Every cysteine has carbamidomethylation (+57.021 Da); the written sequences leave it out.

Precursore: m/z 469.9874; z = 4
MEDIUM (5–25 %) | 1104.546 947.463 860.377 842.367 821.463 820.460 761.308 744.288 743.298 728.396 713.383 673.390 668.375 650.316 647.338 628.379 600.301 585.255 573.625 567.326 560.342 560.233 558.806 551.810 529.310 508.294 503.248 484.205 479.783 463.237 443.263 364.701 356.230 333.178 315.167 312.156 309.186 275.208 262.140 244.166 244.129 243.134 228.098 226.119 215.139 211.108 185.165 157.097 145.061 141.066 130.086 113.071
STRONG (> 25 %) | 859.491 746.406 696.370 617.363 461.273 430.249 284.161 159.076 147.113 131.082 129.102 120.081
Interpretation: GTSDKNN[+0.9840]GSGVLEGVKADK [strong, 85%]; else GTSDKN[+0.9840]NGSGVLEGVKADK [very weak, 15%]
The peaks do not settle the modification site.
Calculated monoisotopic mass: 1875.9174 Da | Error: +1.6 ppm | Share of listed intensity explained: 63% | Bond coverage: 12 of 18 | Precursor neutral mass: 1875.920 Da | Residues the ladder does not order: G1-T2, S3-G8
Ions assigned (first sequence):
129.102,y(1)-H2O
130.086,y(1)-NH3
131.082,a(2)
141.066,b(2)-H2O
145.061,internal GS
147.113,y(1)
157.097,internal GV
159.076,b(2)
215.139,internal LE-CO
228.098,b(3)-H2O
243.134,internal LE
244.129,y(2)-H2O
262.140,y(2)
309.186,y(6)(2+)
315.167,y(3)-H2O
333.178,y(3)
356.230,internal GVKA
364.701,y(7)-H2O(2+)
430.249,y(8)(2+)
443.263,y(4)-H2O
461.273,y(4)
479.783,y(9)(2+)
508.294,y(10)(2+)
551.810,y(11)(2+)
560.342,y(5)
573.625,y(17)(3+)
617.363,y(6)
728.396,y(7)-H2O
746.406,y(7)
859.491,y(8)

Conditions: Derived from Borreliella burgdorferi. Recorded for this sample: run type: fraction series; strain: B31-5A4; extract: total proteome, high pH reversed-phase fractionation; fraction: fraction 11.